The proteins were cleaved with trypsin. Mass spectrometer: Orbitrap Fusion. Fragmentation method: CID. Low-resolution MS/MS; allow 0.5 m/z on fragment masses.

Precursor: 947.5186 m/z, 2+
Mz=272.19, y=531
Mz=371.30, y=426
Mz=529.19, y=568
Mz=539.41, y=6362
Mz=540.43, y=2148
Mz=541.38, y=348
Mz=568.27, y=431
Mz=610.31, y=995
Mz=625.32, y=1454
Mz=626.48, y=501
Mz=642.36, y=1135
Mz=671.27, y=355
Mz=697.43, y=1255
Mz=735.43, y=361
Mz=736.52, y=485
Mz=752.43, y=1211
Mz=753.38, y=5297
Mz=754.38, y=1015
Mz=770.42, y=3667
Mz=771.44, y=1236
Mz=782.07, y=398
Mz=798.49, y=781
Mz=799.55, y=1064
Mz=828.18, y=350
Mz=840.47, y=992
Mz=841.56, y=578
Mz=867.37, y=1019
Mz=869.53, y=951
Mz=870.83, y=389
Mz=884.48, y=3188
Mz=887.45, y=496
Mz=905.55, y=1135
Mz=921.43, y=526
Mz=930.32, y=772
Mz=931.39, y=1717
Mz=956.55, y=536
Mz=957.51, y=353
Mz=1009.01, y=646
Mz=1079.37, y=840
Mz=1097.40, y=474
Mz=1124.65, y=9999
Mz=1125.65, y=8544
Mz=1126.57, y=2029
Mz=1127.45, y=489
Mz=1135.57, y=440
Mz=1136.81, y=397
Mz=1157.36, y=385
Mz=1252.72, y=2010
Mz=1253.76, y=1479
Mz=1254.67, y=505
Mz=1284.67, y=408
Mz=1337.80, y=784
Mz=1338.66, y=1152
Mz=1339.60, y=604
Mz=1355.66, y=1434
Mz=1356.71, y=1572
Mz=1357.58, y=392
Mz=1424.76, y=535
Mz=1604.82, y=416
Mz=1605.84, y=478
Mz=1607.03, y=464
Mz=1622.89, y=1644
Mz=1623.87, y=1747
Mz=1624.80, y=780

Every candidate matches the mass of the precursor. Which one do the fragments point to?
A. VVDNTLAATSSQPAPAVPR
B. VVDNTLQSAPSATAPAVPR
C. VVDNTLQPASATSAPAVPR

Candidate C: VVDNTLQPASATSAPAVPR.

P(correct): 99%
Interpreted peaks: 1124.65: y12, 1125.65: y12 13C, 539.41: y5, 753.38: b7-NH3, 770.42: b7, 540.43: y5 13C, 1252.72: y13, 1623.87: b17 13C, 1622.89: b17, 1253.76: y13 13C, 625.32: b6-NH3, 1355.66: b14, 697.43: y7, 771.44: b7 13C, 752.43: b7-H2O, 1338.66: b14-NH3, 642.36: b6, 867.37: b8, 754.38: b7-NH3 13C, 610.31: y6, 869.53: y9, 1337.80: b14-H2O, 798.49: y8, 1339.60: b14-NH3 13C, 529.19: b5, 956.55: y10, 1424.76: a15, 272.19: y2, 921.43: b9-NH3, 626.48: b6-NH3 13C, 1605.84: b17-NH3, 1607.03: b17-NH3 13C, 371.30: y3, 1604.82: b17-H2O, 1284.67: b13, 782.07: y16-H2O(2+), 957.51: y10 13C